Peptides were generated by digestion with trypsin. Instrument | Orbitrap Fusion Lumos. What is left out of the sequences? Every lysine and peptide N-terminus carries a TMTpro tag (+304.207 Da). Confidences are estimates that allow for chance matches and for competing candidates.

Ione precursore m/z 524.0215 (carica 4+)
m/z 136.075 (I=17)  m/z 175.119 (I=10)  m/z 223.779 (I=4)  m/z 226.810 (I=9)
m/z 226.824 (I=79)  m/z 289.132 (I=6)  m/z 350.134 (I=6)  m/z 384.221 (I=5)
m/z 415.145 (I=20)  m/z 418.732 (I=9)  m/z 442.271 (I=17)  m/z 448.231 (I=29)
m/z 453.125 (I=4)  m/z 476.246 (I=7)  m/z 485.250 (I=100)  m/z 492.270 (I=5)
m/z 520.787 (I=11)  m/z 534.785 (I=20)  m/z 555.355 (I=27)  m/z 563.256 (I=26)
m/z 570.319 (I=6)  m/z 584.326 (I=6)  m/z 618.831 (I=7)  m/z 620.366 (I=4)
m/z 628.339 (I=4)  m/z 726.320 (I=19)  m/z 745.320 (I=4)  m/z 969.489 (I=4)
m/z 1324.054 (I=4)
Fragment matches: 175.119 = y1 +R, 448.231 = y4 +AAM, 563.256 = y5 +D, 726.320 = y6 +Y, 442.271 = b1 +H, 555.355 = b2 +L, 384.221 = b4++ +PD, 969.489 = b6 +SD, 485.250 = b6++, 534.785 = b7++ +V, 289.132 = y2-NH3, 418.732 = b5-H2O++, 476.246 = b6-H2O++, 618.831 = b9-H2O++, 350.134 = internal-YDA, 415.145 = internal-PDSD, 136.075 = Imm-Y
Candidate: HLPDSDVVSIYDAAMR
Confidence: 99%
Lower-ranked matches: none in contention
Modifications: only the fixed ones | Formula: C85[13C]7H146N22[15N]2O29S | Calculated mass: 2092.0584 Da | Intensity explained: 70% | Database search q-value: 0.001